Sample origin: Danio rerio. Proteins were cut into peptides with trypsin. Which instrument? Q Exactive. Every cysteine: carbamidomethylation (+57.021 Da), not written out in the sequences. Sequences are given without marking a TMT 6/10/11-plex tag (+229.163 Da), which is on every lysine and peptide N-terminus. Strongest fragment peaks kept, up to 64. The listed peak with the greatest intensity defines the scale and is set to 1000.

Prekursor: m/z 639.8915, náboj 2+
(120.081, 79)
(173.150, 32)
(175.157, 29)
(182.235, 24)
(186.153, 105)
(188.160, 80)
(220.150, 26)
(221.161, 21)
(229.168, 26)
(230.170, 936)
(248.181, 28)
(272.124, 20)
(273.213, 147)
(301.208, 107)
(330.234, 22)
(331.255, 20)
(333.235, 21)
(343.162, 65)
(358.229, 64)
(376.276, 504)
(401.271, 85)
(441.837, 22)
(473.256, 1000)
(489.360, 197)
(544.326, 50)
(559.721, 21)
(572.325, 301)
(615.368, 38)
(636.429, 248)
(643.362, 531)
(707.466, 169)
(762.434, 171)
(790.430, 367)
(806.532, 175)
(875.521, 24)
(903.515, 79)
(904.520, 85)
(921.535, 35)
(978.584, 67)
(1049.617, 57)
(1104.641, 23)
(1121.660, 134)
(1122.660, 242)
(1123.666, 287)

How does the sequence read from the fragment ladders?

The uncharged mass of the precursor at m/z 639.8915 (2+) is 1277.768 Da.

Take water plus a proton (19.018) as the start and read the y series from the C-terminus:
y1 376.276: +357.258 = K(+229.16)
y2 489.360: +113.084 = L/I
y3 636.429: +147.069 = F
y4 707.466: +71.037 = A
y5 806.532: +99.066 = V
y7 978.584: +172.052 = perhaps D + G (order unknown)
Between the last y ion and the whole peptide (MH+): 300.19 = A with the terminal +229.16

b ladder, read from the N-terminal end, beginning with a proton (1.007):
b1 301.208: +300.201 = A with the terminal +229.16
b2 358.229: +57.021 = G
b3 473.256: +115.027 = D
b4 572.325: +99.069 = V
b5 643.362: +71.037 = A
b6 790.430: +147.068 = F
b7 903.515: +113.085 = L/I
Interval from the last b ion to the full peptide (MH+ less H2O): 357.25 = K(+229.16)

Spectrum assigned to AGDVAFIK (calc. 1277.775 Da). Caveat: nothing in these steps tells L from I.

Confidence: 0.99
Annotated peaks: 473.256 [b3] | 230.170 [cleaved tag] | 643.362 [b5] | 376.276 [y1] | 790.430 [b6] | 572.325 [b4] | 636.429 [y3] | 489.360 [y2] | 806.532 [y5] | 762.434 [a6] | 707.466 [y4] | 273.213 [a1] | 301.208 [b1] | 904.520 [b7 13C] | 903.515 [b7] | 120.081 [imm(F)] | 978.584 [y7] | 343.162 [internal-GDVA] | 358.229 [b2] | 544.326 [a4] | 615.368 [a5] | 875.521 [a7] | 330.234 [a2] | 272.124 [internal-GDV]